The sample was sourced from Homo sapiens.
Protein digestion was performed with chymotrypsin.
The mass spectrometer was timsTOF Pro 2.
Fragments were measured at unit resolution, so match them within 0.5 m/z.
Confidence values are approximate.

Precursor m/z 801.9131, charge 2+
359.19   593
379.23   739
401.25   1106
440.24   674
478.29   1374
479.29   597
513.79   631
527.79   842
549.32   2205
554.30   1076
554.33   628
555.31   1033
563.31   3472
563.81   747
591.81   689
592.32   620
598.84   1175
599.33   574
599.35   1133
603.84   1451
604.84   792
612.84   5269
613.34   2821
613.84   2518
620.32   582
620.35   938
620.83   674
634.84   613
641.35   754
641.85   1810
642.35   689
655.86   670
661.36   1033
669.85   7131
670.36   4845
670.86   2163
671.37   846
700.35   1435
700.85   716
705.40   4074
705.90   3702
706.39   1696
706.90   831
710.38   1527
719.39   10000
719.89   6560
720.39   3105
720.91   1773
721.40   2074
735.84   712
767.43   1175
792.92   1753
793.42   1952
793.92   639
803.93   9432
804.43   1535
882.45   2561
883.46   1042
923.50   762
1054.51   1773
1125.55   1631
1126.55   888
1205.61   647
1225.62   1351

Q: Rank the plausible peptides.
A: (pyro)-QKRGTGGVDTAAVGGVF - very high, 99%

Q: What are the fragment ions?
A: 478.29 y(5) | 479.29 y(5) isotope | 527.79 b(11) 2+ | 549.32 y(6) | 554.30 b(5) | 563.31 b(12) 2+ | 612.84 b(13) 2+ | 620.35 y(7) | 641.35 b(14) 2+ | 669.85 b(15) 2+ | 719.39 b(16) 2+ | 721.40 y(8) | 767.43 b(8) | 792.92 precursor-H2O 2+ | 882.45 b(9) | 883.46 b(9) isotope | 1054.51 b(11) | 1125.55 b(12) | 1126.55 b(12) isotope

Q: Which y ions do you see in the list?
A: y5, y6, y7 and y8.